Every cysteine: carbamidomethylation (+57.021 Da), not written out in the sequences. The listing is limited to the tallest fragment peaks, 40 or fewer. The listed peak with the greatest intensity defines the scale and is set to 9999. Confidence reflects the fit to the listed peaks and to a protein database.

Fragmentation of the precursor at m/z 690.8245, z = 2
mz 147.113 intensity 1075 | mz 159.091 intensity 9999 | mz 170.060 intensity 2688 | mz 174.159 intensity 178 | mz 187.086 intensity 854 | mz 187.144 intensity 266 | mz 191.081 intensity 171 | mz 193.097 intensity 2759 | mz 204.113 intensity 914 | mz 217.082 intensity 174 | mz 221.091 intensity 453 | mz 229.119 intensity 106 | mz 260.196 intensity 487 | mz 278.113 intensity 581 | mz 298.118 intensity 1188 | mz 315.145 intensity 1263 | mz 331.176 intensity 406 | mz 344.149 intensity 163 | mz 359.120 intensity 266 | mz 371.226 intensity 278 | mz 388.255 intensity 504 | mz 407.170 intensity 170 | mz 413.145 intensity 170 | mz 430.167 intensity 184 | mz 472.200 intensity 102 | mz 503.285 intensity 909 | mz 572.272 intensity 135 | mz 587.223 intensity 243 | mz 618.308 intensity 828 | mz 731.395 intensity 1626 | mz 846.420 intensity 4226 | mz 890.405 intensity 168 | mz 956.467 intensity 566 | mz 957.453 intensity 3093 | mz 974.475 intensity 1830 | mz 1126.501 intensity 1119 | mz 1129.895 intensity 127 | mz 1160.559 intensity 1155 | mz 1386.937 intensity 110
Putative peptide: GYWQDLDDQLK
ID confidence: near certain
Mods: none
Calculated mass: 1379.6357 Da
Precursor mass error: -0.9 ppm
Intensity explained: 77%
Protein: Splicing factor Cactin (cacn-1, G5EG14)
Residues: 325-335
Species: Caenorhabditis elegans
Order not shown by the fragments: G1-Y2
Ion assignments:
Imm-W 159.091
y_7 846.420
y_8-NH3 957.453
a_2 193.097
y_8 974.475
y_6 731.395
int. WQ 315.145
y_9 1160.559
y_1 147.113
y_4 503.285
y_5 618.308
y_8-H2O 956.467
y_3 388.255
y_2 260.196
b_2 221.091
y_3-NH3 371.226
int. DDQ 359.120
b_3 407.170
y_9-NH3^2 572.272
int. DL 229.119
int. QDLD 472.200

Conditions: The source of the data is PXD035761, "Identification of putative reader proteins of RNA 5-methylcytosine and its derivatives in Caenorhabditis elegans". Origin (species): Caenorhabditis elegans. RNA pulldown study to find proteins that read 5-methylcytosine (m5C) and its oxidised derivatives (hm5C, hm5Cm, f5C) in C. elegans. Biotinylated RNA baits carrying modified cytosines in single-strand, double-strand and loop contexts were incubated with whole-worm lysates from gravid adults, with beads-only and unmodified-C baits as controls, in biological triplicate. Experimental condition: material: whole worm lysate, RNA bait pulldown; time: gravid adult; medium: NGM plates with E. coli HB101. Proteins were cut into peptides with trypsin. Data acquired on Q Exactive. Charge deconvolution was applied to those fragments whose charge was readable.